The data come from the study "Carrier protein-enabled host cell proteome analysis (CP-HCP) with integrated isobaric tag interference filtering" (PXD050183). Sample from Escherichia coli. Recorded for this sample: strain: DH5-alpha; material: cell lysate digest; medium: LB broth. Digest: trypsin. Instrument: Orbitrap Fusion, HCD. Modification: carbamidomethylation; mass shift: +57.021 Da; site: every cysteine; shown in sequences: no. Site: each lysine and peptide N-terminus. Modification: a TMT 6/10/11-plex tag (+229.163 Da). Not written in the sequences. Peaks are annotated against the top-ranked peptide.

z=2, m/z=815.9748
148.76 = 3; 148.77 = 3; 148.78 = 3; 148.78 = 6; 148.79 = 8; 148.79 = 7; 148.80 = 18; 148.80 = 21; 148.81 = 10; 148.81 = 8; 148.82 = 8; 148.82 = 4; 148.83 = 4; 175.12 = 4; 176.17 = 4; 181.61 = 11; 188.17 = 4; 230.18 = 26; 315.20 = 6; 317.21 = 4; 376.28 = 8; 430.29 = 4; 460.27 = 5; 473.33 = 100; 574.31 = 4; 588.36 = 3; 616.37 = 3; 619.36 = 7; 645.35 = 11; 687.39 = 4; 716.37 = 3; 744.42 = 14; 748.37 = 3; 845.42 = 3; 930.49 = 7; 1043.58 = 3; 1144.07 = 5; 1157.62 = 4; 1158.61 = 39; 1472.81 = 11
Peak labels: 376.28: y1, 460.27: b2, 473.33: y2, 574.31: b4, 588.36: y3, 645.35: b5, 744.42: b6, 930.49: b7, 1043.58: b8, 1158.61: b9
Putative IDs: {"TEGGAVWLDPK": "99%"}
Mods: only the fixed ones
Protein: Tyrosine--tRNA ligase (tyrS, P0AGK0)
Protein positions: 239-249
Neutral mass: 1629.935 Da